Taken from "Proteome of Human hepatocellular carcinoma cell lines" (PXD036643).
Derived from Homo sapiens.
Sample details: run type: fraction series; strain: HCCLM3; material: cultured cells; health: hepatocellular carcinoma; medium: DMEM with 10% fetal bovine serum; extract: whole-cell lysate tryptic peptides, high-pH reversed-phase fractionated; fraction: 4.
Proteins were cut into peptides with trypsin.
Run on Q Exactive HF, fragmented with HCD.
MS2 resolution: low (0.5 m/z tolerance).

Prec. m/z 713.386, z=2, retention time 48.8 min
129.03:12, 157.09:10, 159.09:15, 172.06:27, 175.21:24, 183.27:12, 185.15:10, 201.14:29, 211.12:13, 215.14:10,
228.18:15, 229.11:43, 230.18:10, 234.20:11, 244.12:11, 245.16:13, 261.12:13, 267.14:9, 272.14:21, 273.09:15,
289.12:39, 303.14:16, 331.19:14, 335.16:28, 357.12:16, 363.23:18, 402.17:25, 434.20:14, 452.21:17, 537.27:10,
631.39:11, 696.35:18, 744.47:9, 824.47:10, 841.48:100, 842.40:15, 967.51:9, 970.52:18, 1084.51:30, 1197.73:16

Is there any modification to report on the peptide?
No.

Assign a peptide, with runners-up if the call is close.
VELNEPLNTLQR
Chance of being right: 99%

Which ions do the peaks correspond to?
157.09 = y1-H2O, 175.21 = y1, 201.14 = a2, 211.12 = b2-H2O, 229.11 = b2, 303.14 = y2, 631.39 = y5, 744.47 = y6, 824.47 = y7-NH3, 841.48 = y7, 842.40 = y7 M+1, 970.52 = y8, 1084.51 = y9, 1197.73 = y10

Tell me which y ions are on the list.
y1, y2, y5, y6, y7, y8, y9 and y10.

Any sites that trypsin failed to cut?
None were missed.

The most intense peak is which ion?
m/z 841.48 = y7; the last 7 residues (PLNTLQR), charge 1+.